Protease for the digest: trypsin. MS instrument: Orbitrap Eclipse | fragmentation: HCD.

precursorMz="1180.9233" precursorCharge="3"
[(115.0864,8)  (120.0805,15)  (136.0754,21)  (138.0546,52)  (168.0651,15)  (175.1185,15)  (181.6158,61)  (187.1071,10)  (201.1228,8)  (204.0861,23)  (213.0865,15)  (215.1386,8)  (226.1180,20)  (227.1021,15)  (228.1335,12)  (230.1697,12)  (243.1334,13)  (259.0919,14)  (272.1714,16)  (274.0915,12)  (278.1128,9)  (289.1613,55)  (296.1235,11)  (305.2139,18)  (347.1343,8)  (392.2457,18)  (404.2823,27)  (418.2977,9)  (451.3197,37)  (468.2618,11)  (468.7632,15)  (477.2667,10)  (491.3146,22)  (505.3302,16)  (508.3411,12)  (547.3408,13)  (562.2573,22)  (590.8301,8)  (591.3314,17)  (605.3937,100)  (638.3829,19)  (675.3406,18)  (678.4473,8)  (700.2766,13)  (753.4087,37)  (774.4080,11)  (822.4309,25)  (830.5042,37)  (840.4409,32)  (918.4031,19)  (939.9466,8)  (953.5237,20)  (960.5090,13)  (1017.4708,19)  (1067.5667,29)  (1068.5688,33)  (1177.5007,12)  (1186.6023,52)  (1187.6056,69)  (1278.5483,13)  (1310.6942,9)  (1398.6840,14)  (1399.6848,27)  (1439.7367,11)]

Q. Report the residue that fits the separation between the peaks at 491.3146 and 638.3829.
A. The gap amounts to 147.0683; the matching residue is phenylalanine (F) at residue mass 147.0684.

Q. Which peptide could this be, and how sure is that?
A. [TMTpro]-SVFDSLNLEEIYNSVQPDPESVVLGTDGGR
Probability: 99%

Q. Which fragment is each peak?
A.
120.08 Imm-F
136.08 Imm-Y
175.12 y1+
289.16 y3+
305.21 whole tag
392.25 b1+
491.31 b2+
562.26 y6+
638.38 b3+
675.34 y7+
753.41 b4+
774.41 y8+
822.43 b5-H2O+
840.44 b5+
953.52 b6+
960.51 y10+
1067.57 b7+
1068.57 b7+ M+1
1186.60 y12+
1187.61 y12+ M+1
1398.68 y14+

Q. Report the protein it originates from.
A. SEC23-interacting protein (SEC23IP, Q9Y6Y8), residues 289 to 318.

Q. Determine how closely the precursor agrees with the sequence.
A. We calculate m/z 1180.9270, so the error is -3.1 ppm.